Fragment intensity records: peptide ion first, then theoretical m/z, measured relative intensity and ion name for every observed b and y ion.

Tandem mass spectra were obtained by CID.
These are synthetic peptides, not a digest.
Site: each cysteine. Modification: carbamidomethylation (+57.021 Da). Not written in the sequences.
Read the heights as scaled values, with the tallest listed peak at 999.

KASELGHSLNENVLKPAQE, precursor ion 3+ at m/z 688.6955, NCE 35
```
444.209 999 (y_4),
640.815 539 (b_12^2),
959.013 480 (b_18^2),
968.492 470 (y_18^2),
810.939 430 (b_15^2),
746.891 400 (b_14^2),
572.304 390 (y_5),
583.794 350 (b_11^2),
898.499 240 (y_8),
519.272 190 (b_10^2),
784.456 180 (y_7),
894.984 170 (b_17^2),
932.974 170 (y_17^2),
671.354 160 (y_12^2),
723.378 130 (b_7),
1141.585 110 (y_10),
923.495 100 (b_9),
824.936 90 (y_15^2),
1027.542 90 (y_9),
462.251 80 (b_9^2),
405.709 70 (b_8^2),
768.394 70 (y_14^2),
276.119 60 (y_2),
739.884 60 (y_13^2),
362.193 50 (b_7^2),
529.298 50 (b_5),
859.465 50 (b_16^2),
586.320 40 (b_6),
1037.537 40 (b_10),
810.410 30 (b_8),
1166.580 30 (b_11),
1341.701 30 (y_12),
1492.775 30 (b_14),
416.214 20 (b_4),
571.296 20 (y_10^2),
627.838 20 (y_11^2),
889.458 20 (y_16^2),
1379.691 20 (b_13),
347.156 10 (y_3)
```

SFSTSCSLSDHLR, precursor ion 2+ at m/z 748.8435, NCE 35
```
631.793 999 (y_11^2),
627.321 629 (y_5),
827.437 490 (y_7),
987.468 450 (y_8),
1074.500 420 (y_9),
740.405 350 (y_6),
425.262 310 (y_3),
588.277 280 (y_10^2),
540.289 250 (y_4),
1262.579 200 (y_11),
1175.547 140 (y_10),
1209.484 140 (b_11),
1322.568 140 (b_12),
537.753 120 (y_9^2),
705.328 120 (y_12^2),
288.203 60 (y_2),
870.366 60 (b_8),
1072.425 60 (b_10),
235.108 40 (b_2),
494.237 40 (y_8^2),
605.246 40 (b_11^2),
414.222 30 (y_7^2),
510.219 30 (b_5),
322.140 20 (b_3),
670.250 20 (b_6),
957.398 20 (b_9)
```

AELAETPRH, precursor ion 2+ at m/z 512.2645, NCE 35
```
412.225 999 (y_7^2),
409.231 649 (y_3),
639.321 579 (y_5),
710.358 559 (y_6),
868.452 450 (b_8),
314.171 330 (b_3),
201.087 280 (b_2),
434.730 280 (b_8^2),
823.442 280 (y_7),
385.208 230 (b_4),
156.077 210 (y_1),
476.746 170 (y_8^2),
615.298 140 (b_6),
355.683 90 (y_6^2),
312.178 60 (y_2),
255.643 40 (y_4^2),
320.164 40 (y_5^2),
712.351 40 (b_7)
```

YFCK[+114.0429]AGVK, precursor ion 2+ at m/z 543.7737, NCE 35
```
776.408 999 (y_6),
616.378 300 (y_5),
462.242 230 (y_7^2),
940.435 230 (b_7),
311.139 210 (b_2),
784.345 200 (b_5),
374.240 170 (y_4),
388.708 150 (y_6^2),
471.170 150 (b_3),
470.721 130 (b_7^2),
713.308 130 (b_4),
303.203 100 (y_3),
923.477 100 (y_7),
246.181 60 (y_2),
841.366 60 (b_6),
357.157 50 (b_4^2),
421.187 50 (b_6^2),
308.692 30 (y_5^2),
392.676 30 (b_5^2)
```

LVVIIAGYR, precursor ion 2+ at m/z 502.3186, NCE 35
```
791.477 999 (y_7),
395.204 609 (y_3),
466.241 579 (y_4),
609.433 509 (b_6),
425.312 460 (b_4),
579.325 420 (y_5),
692.409 420 (y_6),
213.160 360 (b_2),
538.396 280 (b_5),
312.228 220 (b_3),
396.242 190 (y_7^2),
338.182 110 (y_2),
445.777 110 (y_8^2),
666.455 80 (b_7),
829.518 40 (b_8),
175.119 20 (y_1),
890.546 10 (y_8)
```

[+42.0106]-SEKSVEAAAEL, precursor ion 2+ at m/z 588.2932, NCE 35
```
844.405 999 (b_8),
522.746 979 (b_10^2),
458.225 839 (b_9^2),
915.442 639 (b_9),
523.772 629 (y_10^2),
702.367 400 (y_7),
773.368 290 (b_7),
474.256 280 (y_5),
573.288 280 (b_5),
1044.484 260 (b_10),
332.182 230 (y_3),
422.706 220 (b_8^2),
403.219 170 (y_4),
603.298 140 (y_6),
261.145 120 (y_2),
789.399 70 (y_8),
387.187 60 (b_3),
917.494 50 (y_9),
459.251 40 (y_9^2),
259.092 20 (b_2),
1046.536 20 (y_10),
287.148 10 (b_5^2)
```

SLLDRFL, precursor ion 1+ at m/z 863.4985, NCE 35
```
435.271 999 (y_3),
585.336 729 (b_5),
732.404 380 (b_6),
550.298 110 (y_4),
429.234 70 (b_4),
663.382 70 (y_5),
314.207 50 (b_3),
279.170 30 (y_2)
```

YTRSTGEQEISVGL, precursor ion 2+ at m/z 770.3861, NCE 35
```
1165.548 999 (b_10),
704.839 769 (b_13^2),
617.350 569 (y_6),
676.328 519 (b_12^2),
626.794 400 (b_11^2),
375.224 370 (y_4),
1252.580 320 (b_11),
1052.464 290 (b_9),
583.278 220 (b_10^2),
745.409 220 (y_7),
795.363 200 (b_7),
288.192 190 (y_3),
609.299 150 (b_5),
923.422 140 (b_8),
488.308 100 (y_5),
1351.649 100 (b_12),
421.219 70 (b_3),
526.736 70 (b_9^2),
666.321 70 (b_6),
508.251 50 (b_4),
688.854 40 (y_13^2),
1032.521 30 (y_10),
1119.553 30 (y_11),
1275.654 30 (y_12),
638.331 20 (y_12^2),
874.452 10 (y_8),
931.473 10 (y_9)
```